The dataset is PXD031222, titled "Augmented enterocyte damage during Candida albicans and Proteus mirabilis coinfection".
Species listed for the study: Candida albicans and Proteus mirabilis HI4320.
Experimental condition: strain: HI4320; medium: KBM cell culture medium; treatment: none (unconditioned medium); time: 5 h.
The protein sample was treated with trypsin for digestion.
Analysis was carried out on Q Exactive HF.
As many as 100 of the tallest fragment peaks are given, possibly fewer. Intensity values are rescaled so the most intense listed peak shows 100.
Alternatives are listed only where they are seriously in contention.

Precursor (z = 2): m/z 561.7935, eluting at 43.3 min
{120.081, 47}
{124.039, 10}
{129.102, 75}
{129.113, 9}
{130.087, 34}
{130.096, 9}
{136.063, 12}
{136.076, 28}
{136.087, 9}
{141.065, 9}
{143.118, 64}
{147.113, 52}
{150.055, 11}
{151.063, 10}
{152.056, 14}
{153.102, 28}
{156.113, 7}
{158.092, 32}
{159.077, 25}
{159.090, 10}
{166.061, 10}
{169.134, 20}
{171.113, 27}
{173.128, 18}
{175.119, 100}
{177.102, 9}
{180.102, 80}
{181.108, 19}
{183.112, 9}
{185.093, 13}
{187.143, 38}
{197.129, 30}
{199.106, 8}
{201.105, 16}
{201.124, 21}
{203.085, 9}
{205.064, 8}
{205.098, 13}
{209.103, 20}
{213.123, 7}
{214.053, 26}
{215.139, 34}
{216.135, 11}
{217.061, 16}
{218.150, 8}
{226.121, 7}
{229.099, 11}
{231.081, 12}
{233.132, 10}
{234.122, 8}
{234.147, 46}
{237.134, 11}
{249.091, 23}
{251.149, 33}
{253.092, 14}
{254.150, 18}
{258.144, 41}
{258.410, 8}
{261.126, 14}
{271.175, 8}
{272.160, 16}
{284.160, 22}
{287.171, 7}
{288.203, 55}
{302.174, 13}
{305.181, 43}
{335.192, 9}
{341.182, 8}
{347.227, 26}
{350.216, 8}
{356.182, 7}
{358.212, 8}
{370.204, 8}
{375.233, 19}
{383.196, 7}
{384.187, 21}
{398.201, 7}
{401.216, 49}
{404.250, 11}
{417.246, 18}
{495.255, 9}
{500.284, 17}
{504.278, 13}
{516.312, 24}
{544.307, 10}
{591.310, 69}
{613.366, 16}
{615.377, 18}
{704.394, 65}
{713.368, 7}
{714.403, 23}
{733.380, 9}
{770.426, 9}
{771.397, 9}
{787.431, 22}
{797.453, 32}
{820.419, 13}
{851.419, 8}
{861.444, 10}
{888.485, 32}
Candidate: AVTM(+15.99)ISESLR 99%
Calculated mass: 1121.5751 Da
Mass error: -2.3 ppm
Intensity explained: 25%
Backbone bonds with an ion: 8 of 9
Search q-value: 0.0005
Source protein: Probable alcohol dehydrogenase (PMI0657, B4ESZ6)
Taxon: Proteus mirabilis
Measured neutral mass: 1121.572 Da
Stretches of unproven order: A1-V2
Assignments: y1 +R = 175.119, y2 +L = 288.203, y3 +S = 375.233, y4 +E = 504.278, y5 +S = 591.310, y6 +I = 704.394, b2 +AV = 171.113, b3 +T = 272.160, y1-NH3 = 158.092, y2-NH3 = 271.175, y3-NH3 = 358.212, b2-H2O = 153.102, b3-H2O = 254.150, a2 = 143.118, immonium R = 129.113
Another precursor seems to contribute: LHVHDENNEC(+57.02)GM(+15.99)GDVVEIR/4 at m/z 560.50, with b2 = 251.149, b3 = 350.216, y3 = 417.246, y4 = 516.312, y7 = 787.431